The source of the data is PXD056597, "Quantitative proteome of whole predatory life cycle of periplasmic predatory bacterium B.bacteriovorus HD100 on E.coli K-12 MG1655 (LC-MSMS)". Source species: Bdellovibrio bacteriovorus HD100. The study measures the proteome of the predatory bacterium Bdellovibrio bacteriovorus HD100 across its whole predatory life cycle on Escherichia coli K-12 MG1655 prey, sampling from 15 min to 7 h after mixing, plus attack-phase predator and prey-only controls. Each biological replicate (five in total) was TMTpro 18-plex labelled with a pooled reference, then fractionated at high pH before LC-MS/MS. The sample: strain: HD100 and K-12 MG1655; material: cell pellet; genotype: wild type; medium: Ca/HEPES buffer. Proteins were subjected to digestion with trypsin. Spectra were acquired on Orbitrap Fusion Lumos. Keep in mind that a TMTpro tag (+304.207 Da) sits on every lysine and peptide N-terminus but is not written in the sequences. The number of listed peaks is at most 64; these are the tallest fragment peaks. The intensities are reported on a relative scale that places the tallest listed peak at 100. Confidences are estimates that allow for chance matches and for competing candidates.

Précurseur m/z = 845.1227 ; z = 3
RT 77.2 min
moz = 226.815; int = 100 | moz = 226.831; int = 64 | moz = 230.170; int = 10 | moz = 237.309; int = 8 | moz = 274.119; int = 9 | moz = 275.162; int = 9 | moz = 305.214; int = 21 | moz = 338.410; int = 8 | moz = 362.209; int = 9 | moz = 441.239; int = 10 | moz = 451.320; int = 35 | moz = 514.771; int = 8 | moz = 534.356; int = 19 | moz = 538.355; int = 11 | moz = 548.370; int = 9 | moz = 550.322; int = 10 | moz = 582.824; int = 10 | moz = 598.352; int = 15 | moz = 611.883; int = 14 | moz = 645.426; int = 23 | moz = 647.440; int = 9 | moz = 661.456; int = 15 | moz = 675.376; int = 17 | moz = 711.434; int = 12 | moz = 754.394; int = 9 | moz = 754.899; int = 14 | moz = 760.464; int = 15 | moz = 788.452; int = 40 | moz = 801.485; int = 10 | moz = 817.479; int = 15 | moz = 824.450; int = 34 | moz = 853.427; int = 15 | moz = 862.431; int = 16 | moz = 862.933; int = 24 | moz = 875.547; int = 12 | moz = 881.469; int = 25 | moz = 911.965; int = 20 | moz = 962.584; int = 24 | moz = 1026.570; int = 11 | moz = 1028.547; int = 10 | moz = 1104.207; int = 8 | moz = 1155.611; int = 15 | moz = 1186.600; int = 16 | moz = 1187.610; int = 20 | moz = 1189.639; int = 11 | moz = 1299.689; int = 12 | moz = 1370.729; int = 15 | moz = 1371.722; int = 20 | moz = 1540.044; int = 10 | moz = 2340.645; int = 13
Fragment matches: intact tag (305.214), y1 (451.320), y2-CH4SO (534.356), y2 (598.352), y3-CH4SO (647.440), y3 (711.434), b12++ (754.394), b12++ isotope (754.899), b5 (824.450), b14-H2O++ (853.427), b14++ (862.431), b14++ isotope (862.933), y5-CH4SO (875.547), b6 (881.469), b15++ (911.965), y6-CH4SO (962.584), y6 (1026.570), b7 (1028.547), b9 (1186.600), b9 isotope (1187.610), b10 (1299.689), b11 (1370.729), b11 isotope (1371.722)
Interpretation: EYGGLGFSALAHSEVIM(+15.99)K
Match confidence: 99%
Mods: oxidation on M17
Formula: C102[13C]14H183N23[15N]4O33S
Calculated monoisotopic mass: 2532.3543 Da
Backbone bonds with an ion: 11 of 17
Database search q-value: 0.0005
Source protein: Acyl-coenzyme A dehydrogenase (Bd2174, Q6ML47)
Organism: Bdellovibrio bacteriovorus
Neutral mass: 2532.346 Da